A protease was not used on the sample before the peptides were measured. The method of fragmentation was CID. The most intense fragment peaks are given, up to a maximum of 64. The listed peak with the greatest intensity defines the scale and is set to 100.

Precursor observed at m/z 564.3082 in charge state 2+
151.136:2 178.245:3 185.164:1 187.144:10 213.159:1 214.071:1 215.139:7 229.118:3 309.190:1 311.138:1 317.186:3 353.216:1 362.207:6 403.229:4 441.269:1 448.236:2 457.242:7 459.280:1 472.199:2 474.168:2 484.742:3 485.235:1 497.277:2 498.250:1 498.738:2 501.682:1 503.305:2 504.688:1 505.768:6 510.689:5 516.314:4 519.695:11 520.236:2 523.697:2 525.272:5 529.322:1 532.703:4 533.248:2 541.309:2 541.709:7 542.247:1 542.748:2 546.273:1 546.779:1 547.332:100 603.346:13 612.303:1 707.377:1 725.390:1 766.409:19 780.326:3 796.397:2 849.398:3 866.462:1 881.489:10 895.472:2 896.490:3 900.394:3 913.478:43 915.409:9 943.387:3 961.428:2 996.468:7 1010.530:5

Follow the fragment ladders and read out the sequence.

In neutral form, the 2+ precursor at m/z 564.3082 has a mass of 1126.602 Da.

y series (read from the C-terminus; start 19.018, water plus a proton):
y(n) 403.229: +384.211 = a stretch of undetermined residues
y(n) 516.314: +113.085 = L/I
y(n) 603.346: +87.032 = S
y(n) 766.409: +163.063 = Y
y(n) 913.478: +147.069 = F
The gap from the last y ion to the whole peptide (MH+) is 214.13, which corresponds to possibly L/I + T

b-ion ladder, read starting at the N-terminus, from a single proton (1.007):
b2 215.139: +214.132 = possibly L/I + T
b3 362.207: +147.068 = F
b4 525.272: +163.065 = Y
b5 612.303: +87.031 = S
b6 725.390: +113.087 = L/I
b7 881.489: +156.099 = R
b8 1010.530: +129.041 = E
Gap between the last b ion and the whole peptide (MH+, less water): 99.07 = V

So far the sequence reads {214.132}FYSLREV, with masses in place of the unread parts. Read L as L or I.

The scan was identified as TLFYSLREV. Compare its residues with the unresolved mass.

The gap of 214.132 is TL, calculated 214.132.
The peptide's calculated mass is 1126.602 Da.

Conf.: high, 99%
Marked peaks:
- y3, 403.229
- y4, 516.314
- y5, 603.346
- y6, 766.409
- y7, 913.478
- y7²⁺, 457.242
- b2, 215.139
- b3, 362.207
- b4, 525.272
- b5, 612.303
- b6, 725.390
- b7, 881.489
- b8, 1010.530
- b8²⁺, 505.768
- y2-H2O, 229.118
- y7-H2O, 895.472
- y7-H2O²⁺, 448.236
- b6-H2O, 707.377
- a2, 187.144
- a4, 497.277
- internal FY, 311.138